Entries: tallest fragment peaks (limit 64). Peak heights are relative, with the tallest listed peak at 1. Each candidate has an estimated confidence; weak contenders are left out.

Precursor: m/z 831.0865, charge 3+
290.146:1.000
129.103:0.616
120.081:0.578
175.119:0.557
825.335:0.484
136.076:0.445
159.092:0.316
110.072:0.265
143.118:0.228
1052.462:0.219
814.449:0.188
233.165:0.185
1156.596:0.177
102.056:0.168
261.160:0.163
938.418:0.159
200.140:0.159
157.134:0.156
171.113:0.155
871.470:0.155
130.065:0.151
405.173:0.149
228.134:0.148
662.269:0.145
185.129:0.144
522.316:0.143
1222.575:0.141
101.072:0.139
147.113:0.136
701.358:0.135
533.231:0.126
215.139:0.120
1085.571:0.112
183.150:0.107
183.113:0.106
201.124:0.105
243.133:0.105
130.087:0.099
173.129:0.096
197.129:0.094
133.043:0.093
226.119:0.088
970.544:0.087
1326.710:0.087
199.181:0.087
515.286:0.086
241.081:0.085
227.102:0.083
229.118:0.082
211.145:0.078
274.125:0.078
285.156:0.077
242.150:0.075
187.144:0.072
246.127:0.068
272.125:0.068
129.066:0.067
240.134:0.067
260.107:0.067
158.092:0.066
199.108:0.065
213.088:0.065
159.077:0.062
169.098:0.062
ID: KGSELWLGVDALGLNIYEQN(+0.98)DR - 99%
Calculated mass: 2490.2391 Da
Error: -0.6 ppm
Source protein: Moesin (MSN, P26038)
Protein positions: 212-233
Neutral mass: 2490.238 Da
Residues whose order the peaks leave open: K1-L5
Annotation: 101.07: immonium Q; 102.06: immonium E; 136.08: immonium Y; 143.12: internal LG-CO; 157.13: internal AL-CO; 158.09: y1-NH3; 159.09: immonium W; 169.10: b2-NH3; 171.11: internal LG; 175.12: y1; 185.13: internal AL; 200.14: internal LN-CO; 215.14: internal EL-CO; 228.13: internal LN; 242.15: internal ALG; 243.13: internal EL; 272.13: internal GVD; 285.16: internal GLN; 290.15: y2; 405.17: y3; 515.29: b5; 533.23: y4; 662.27: y5; 701.36: b6; 814.45: b7; 825.34: y6; 871.47: b8; 938.42: y7; 970.54: b9; 1052.46: y8; 1085.57: b10; 1156.60: b11; 1222.58: y10; 1326.71: b13

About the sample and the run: Taxonomy: Homo sapiens. Experimental condition: material: peripheral blood mononuclear cells; treatment: inflammatory stimulation plus dexamethasone; extract: cytoplasmic proteins. Protease used: trypsin. Peptide fragmentation: HCD.